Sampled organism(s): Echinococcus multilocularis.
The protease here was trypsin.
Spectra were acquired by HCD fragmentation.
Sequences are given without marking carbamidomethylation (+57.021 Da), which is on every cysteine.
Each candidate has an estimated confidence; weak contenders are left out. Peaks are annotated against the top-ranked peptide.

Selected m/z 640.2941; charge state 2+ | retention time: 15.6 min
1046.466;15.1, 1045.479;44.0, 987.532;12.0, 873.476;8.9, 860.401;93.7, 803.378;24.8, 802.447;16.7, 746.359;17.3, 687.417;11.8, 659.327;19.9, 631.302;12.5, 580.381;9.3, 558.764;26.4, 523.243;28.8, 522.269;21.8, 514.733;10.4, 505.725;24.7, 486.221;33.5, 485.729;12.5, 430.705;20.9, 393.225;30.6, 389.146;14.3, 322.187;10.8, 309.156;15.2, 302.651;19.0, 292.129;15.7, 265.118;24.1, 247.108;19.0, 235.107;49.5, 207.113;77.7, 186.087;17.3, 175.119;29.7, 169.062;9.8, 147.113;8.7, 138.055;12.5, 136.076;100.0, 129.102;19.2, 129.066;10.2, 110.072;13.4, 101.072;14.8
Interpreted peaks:
175.119  y1
322.187  y2
393.225  y3
522.269  y4
659.327  y5
746.359  y6
803.378  y7
860.401  y8
430.705  y8²⁺
1045.479  y10
523.243  y10²⁺
558.764  y11²⁺
235.107  b2
292.129  b3
485.729  y9-H2O²⁺
486.221  y9-NH3²⁺
514.733  y10-NH3²⁺
207.113  a2
129.066  internal AG
186.087  internal GQ
101.072  Imm-Q
110.072  Imm-H
136.076  Imm-Y
Sequence: YAGQGGSHEAFR, probability 0.99
Calculated monoisotopic mass: 1278.5741 Da
Bonds covered: 11 of 11
Source protein: Eukaryotic translation initiation factor 2 subunit 1 (A0A068Y2X8)
Species: Echinococcus multilocularis
Measured neutral mass: 1278.574 Da
Residues whose order the peaks leave open: none